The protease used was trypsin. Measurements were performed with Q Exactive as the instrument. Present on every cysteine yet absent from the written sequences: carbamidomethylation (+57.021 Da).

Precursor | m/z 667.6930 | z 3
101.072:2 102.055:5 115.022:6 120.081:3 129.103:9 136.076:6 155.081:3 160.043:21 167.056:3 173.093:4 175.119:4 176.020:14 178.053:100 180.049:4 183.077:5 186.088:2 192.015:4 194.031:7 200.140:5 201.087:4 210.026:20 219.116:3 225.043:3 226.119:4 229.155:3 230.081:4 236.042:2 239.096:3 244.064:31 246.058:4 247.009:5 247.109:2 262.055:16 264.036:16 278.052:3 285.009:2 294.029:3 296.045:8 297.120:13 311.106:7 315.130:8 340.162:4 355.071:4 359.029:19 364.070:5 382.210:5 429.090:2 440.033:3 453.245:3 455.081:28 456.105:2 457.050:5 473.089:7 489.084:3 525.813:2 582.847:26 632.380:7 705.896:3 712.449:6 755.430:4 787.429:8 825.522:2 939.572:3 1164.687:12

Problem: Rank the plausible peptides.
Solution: EANIYM[Oxidation]VPQNIKPALQR
Estimated confidence: 0.99

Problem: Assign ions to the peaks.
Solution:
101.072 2 immonium Q
102.055 5 a1
115.022 6 n/a
120.081 3 n/a
129.103 9 n/a
136.076 6 immonium Y
155.081 3 n/a
160.043 21 n/a
167.056 3 n/a
173.093 4 a2
175.119 4 y1
176.020 14 n/a
178.053 100 n/a
180.049 4 n/a
183.077 5 b2-H2O
186.088 2 n/a
192.015 4 n/a
194.031 7 n/a
200.140 5 n/a
201.087 4 b2
210.026 20 n/a
219.116 3 n/a
225.043 3 n/a
226.119 4 n/a
229.155 3 n/a
230.081 4 n/a
236.042 2 n/a
239.096 3 n/a
244.064 31 n/a
246.058 4 n/a
247.009 5 n/a
247.109 2 n/a
262.055 16 n/a
264.036 16 n/a
278.052 3 n/a
285.009 2 n/a
294.029 3 n/a
296.045 8 n/a
297.120 13 b3-H2O
311.106 7 n/a
315.130 8 b3
340.162 4 int PQN
355.071 4 n/a
359.029 19 n/a
364.070 5 n/a
382.210 5 n/a
429.090 2 n/a
440.033 3 n/a
453.245 3 int PQNI
455.081 28 n/a
456.105 2 n/a
457.050 5 n/a
473.089 7 n/a
489.084 3 n/a
525.813 2 y9-NH3++
582.847 26 y10++
632.380 7 y11++
705.896 3 y12++
712.449 6 y6
755.430 4 y13-CH4SO++
787.429 8 y13++
825.522 2 y7
939.572 3 y8
1164.687 12 y10

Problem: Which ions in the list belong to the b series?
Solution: b2 and b3.

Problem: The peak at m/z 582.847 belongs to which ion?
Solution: m/z 582.847 = y10++; the last 10 residues (PQNIKPALQR), charge 2+.